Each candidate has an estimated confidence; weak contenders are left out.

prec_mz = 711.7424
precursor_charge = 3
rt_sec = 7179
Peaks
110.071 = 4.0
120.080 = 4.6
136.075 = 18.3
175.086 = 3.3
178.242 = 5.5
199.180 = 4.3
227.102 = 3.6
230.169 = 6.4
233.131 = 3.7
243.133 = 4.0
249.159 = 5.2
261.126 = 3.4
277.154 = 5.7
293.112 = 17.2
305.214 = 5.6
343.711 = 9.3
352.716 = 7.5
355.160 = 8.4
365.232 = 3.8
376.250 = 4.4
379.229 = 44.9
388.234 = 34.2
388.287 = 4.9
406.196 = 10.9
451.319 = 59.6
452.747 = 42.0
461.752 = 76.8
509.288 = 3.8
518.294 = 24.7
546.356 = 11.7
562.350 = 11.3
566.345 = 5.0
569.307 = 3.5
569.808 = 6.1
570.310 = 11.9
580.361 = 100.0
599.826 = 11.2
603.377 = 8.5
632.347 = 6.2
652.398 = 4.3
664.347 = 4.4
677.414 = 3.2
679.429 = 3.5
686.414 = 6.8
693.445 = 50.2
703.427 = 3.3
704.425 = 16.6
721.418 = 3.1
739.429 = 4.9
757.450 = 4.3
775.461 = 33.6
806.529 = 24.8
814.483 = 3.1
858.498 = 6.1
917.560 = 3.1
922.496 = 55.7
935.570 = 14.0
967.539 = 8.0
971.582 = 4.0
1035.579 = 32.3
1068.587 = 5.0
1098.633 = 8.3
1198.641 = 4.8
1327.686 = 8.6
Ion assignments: 580.361: y2, 451.319: y1, 922.496: b7, 693.445: y3, 775.461: b6, 1035.579: b8, 806.529: y4, 136.075: Y immonium, 293.112: internal YE, 704.425: b5, 935.570: y5, 546.356: b3, 562.350: y2-H2O, 406.196: internal LYE, 1327.686: b10, 603.377: b4, 1098.633: y6, 686.414: b5-H2O, 858.498: b7-CH4SO, 277.154: internal LY, 305.214: tag ion, 249.159: internal LY-CO, 1198.641: b9, 376.250: b1, 757.450: b6-H2O, 243.133: internal EL, 971.582: b8-CH4SO, 233.131: internal M[Oxidation]L-CO, 261.126: internal M[Oxidation]L, 917.560: y5-H2O
Possible sequences:
1. [TMTpro]-AGLGTAM[Oxidation]LYELIEK[TMTpro]	0.99
Modifications: a TMTpro tag on the N-terminus, oxidation on M7 and a TMTpro tag on K14
Formula: C84[13C]14H163N17[15N]4O28S
Calculated mass: 2132.2048 Da
Precursor error: +0.3 ppm
Explained intensity: 59%
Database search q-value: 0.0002
Source protein: E3 ubiquitin-protein ligase RNF25 (RNF25, Q96BH1)
Residues: 107-120
Organism: Homo sapiens

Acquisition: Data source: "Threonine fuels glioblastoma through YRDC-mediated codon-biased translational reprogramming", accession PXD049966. Biological source: Homo sapiens. Experimental condition: strain: GSC456; material: glioblastoma stem cells; health: glioblastoma; fraction: 04. The digest was prepared with trypsin. MS instrument: Orbitrap Fusion Lumos | fragmentation: HCD.